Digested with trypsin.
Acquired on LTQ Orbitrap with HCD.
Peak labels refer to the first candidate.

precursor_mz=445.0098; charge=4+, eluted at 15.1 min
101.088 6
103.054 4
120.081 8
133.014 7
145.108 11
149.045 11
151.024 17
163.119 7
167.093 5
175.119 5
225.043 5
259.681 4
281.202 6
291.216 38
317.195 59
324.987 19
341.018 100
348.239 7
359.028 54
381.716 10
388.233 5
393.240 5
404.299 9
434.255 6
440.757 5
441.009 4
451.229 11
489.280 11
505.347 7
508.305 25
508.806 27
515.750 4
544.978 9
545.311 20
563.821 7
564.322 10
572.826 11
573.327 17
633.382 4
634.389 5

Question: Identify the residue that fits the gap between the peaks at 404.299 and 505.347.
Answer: The spacing of 101.048 matches threonine (T), whose residue mass is 101.048.

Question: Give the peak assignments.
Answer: {"y1+ +K[iTRAQ4plex]": 291.216, "y2+ +L": 404.299, "y3+ +T": 505.347, "y4+ +E": 634.389, "y7++ +PQR": 508.305, "y8++ +E": 572.826, "b2++ +[iTRAQ4plex]-TK[iTRAQ4plex]": 259.681, "b3+ +D": 633.382, "b3++": 317.195, "b4++ +E": 381.716, "y8-H2O++": 563.821, "parent-NH3++++": 440.757, "tag ion": 145.108, "parent-NH3++++ 13C": 441.009, "y7++ 13C": 508.806, "y8-H2O++ 13C": 564.322}

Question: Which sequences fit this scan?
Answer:
1) [iTRAQ4plex]-TK[iTRAQ4plex]DEPQRETLK[iTRAQ4plex], 0.99

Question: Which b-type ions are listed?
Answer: b2, b3 and b4.